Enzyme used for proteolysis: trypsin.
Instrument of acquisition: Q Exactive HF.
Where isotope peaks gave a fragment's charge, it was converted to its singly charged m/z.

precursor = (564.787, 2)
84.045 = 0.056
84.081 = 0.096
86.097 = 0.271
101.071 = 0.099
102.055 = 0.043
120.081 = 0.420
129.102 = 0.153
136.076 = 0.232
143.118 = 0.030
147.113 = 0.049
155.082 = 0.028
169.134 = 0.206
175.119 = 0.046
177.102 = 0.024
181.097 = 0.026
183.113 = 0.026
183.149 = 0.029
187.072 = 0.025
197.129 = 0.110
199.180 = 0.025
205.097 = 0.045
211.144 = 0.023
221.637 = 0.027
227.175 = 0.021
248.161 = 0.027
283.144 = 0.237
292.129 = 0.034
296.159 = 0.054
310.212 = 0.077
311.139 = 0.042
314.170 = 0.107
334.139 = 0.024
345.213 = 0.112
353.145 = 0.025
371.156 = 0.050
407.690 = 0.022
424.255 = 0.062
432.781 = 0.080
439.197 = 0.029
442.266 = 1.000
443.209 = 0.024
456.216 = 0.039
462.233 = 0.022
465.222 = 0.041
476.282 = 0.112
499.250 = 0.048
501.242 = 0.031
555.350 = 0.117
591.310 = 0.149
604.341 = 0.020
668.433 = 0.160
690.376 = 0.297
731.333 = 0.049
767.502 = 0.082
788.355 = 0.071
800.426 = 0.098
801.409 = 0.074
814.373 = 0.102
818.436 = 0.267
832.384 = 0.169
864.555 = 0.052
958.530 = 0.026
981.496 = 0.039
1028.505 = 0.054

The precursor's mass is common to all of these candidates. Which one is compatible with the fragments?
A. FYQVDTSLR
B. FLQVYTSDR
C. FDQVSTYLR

A

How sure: confident, 99%
Fragment assignments: 84.05 = imm Q-NH3, 86.10 = imm L/I, 101.07 = imm Q, 120.08 = imm F, 136.08 = imm Y, 175.12 = y1, 283.14 = a2, 296.16 = y5++, 311.14 = b2, 439.20 = b3, 476.28 = y4, 591.31 = y5, 690.38 = y6, 800.43 = y7-H2O, 801.41 = y7-NH3, 818.44 = y7, 981.50 = y8